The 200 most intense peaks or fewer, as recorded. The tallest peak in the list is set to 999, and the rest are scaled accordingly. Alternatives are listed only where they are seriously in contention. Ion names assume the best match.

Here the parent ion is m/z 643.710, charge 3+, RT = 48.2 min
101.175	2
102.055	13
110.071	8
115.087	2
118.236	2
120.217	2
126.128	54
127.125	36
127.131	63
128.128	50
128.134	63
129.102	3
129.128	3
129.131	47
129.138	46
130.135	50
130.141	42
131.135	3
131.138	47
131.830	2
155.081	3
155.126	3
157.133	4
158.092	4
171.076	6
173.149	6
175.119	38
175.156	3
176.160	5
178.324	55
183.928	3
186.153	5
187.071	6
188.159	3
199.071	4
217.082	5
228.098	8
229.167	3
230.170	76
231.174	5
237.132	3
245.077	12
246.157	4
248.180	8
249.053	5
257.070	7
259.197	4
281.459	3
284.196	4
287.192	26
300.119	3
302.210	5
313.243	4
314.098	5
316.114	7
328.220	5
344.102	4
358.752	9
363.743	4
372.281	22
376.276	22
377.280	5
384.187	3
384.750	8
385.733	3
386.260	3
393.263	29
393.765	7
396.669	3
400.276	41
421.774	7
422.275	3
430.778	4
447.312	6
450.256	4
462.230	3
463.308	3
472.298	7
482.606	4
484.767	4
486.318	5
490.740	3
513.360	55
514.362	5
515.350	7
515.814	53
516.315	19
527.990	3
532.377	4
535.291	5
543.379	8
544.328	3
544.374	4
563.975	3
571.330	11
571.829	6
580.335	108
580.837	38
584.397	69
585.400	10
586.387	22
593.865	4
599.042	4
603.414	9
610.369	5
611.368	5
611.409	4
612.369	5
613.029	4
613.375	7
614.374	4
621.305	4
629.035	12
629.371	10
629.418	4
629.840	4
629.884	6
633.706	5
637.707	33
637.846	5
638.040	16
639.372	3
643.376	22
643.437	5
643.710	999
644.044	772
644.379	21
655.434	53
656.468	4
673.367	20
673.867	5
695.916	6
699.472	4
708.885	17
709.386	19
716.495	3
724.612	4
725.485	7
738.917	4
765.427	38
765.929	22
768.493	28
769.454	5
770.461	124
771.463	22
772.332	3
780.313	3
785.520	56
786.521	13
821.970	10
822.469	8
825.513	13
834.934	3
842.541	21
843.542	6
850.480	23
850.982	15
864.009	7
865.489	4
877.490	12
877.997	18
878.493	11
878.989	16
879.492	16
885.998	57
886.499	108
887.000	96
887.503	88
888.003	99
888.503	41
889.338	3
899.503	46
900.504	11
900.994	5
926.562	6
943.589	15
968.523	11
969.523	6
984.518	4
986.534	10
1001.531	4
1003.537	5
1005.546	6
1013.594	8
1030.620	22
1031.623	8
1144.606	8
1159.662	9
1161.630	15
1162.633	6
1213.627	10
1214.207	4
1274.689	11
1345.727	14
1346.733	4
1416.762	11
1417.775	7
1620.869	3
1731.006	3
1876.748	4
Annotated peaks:
- 175.119: y1+ +R
- 532.377: y2+ +K(tmt)
- 603.414: y3+ +A
- 302.210: y3++
- 716.495: y4+ +I
- 358.752: y4++
- 785.520: y5+ +S(-h2o)
- 393.263: y5++
- 842.541: y6+ +G
- 421.774: y6++
- 943.589: y7+ +T
- 472.298: y7++
- 1030.620: y8+ +S
- 515.814: y8++
- 1159.662: y9+ +E
- 580.335: y9++
- 1274.689: y10+ +D
- 637.846: y10++
- 1345.727: y11+ +A
- 673.367: y11++
- 1416.762: y12+ +A
- 708.885: y12++
- 765.427: y13++ +L
- 821.970: y14++ +I
- 287.192: b1+ +(tmt)-G
- 400.276: b2+ +I
- 513.360: b3+ +L
- 584.397: b4+ +A
- 655.434: b5+ +A
- 770.461: b6+ +D
- 899.503: b7+ +E
- 986.534: b8+ +S
- 1144.606: b10+ +TG
- 1213.627: b11+ +S(-h2o)
- 158.092: y1-NH3+
- 515.350: y2-NH3+
- 585.400: y3-H2O+
- 586.387: y3-NH3+
- 699.472: y4-NH3+
- 768.493: y5-NH3+
- 384.750: y5-NH3++
- 825.513: y6-NH3+
- 926.562: y7-NH3+
- 1013.594: y8-NH3+
- 571.330: y9-H2O++
- 968.523: b8-H2O+
- 259.197: a1+
- 372.281: a2+
- 637.707: prec-H2O+++
- 643.710: prec+++
- 187.071: AD internal
- 199.071: ES-H2O internal
- 217.082: ES internal
- 228.098: TGS(-h2o) internal
- 245.077: DE internal
- 316.114: ADE internal
- 611.409: S(-h2o)IAK(tmt) internal
- 102.055: immonium E
- 230.170: cleaved tag
- 126.128: reporter ion
- 127.125: reporter ion
- 127.131: reporter ion
- 128.128: reporter ion
- 128.134: reporter ion
- 129.128: reporter ion
- 129.131: reporter ion
- 129.138: reporter ion
- 130.135: reporter ion
- 130.141: reporter ion
- 131.135: reporter ion
- 131.138: reporter ion
- 231.174: cleaved tag M+1
- 393.765: y5++ M+1
- 422.275: y6++ M+1
- 514.362: b3+ M+1
- 516.315: y8++ M+1
- 571.829: y9-H2O++ M+1
- 580.837: y9++ M+1
- 638.040: prec-H2O+++ M+1
- 644.044: prec+++ M+1
- 644.379: prec+++ M+2
- 673.867: y11++ M+1
- 709.386: y12++ M+1
- 765.929: y13++ M+1
- 771.463: b6+ M+1
- 786.521: y5+ M+1
- 822.469: y14++ M+1
- 843.542: y6+ M+1
- 900.504: b7+ M+1
- 969.523: b8-H2O+ M+1
- 1031.623: y8+ M+1
- 1346.733: y11+ M+1
- 1417.775: y12+ M+1
Candidates:
1) (tmt)-GILAADESTGS(-h2o)IAK(tmt)R (probable)
Mods: a TMT 6/10/11-plex tag on the N-terminus, dehydration on S11 and a TMT 6/10/11-plex tag on K14; Theoretical neutral mass: 1928.1097 Da; Share of listed intensity explained: 78%; Cleavages seen: 14 of 14; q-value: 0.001; Order taken from the database: none

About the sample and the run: The origin of the sample is Mus musculus. The sample: strain: C57BL/6J; material: quadriceps muscle; extract: TiO2 phosphopeptide enrichment (acetyl-lysine flow-through); sex: male; mixed groups: young, aged, aged + Corylin, pooled reference. Protein digestion was performed with trypsin. Which instrument? Orbitrap Fusion Lumos.